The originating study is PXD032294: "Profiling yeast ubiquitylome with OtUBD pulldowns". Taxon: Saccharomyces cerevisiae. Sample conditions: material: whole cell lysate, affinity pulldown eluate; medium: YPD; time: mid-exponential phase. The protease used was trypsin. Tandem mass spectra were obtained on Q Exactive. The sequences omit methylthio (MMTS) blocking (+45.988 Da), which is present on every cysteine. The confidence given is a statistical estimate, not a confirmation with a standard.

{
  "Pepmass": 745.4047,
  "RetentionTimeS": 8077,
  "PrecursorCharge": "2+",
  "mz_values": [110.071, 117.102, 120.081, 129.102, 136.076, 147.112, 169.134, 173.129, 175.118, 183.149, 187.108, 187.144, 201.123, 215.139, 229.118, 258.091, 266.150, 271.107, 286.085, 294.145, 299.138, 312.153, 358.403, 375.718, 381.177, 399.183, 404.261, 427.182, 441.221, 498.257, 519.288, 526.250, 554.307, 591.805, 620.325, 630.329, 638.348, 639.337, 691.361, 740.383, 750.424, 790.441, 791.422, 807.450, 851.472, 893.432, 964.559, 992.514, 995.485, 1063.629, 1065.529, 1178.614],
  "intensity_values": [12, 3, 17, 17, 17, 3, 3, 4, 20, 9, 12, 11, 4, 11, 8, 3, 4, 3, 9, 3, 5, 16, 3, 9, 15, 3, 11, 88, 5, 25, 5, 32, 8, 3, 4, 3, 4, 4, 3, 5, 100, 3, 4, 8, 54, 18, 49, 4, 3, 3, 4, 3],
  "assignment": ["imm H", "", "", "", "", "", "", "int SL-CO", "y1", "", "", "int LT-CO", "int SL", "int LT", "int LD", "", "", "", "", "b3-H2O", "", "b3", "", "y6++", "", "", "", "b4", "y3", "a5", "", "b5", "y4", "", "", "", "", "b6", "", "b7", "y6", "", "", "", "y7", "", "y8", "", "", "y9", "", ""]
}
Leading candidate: [-17.0265]-QSLDVLTPVLHER, 99%
Theoretical neutral mass: 1488.7936 Da; Share of listed intensity explained: 70%; Taxon: Saccharomyces cerevisiae; Order not fixed by the main ion series: Q1-L3, P8-V9, H11-E12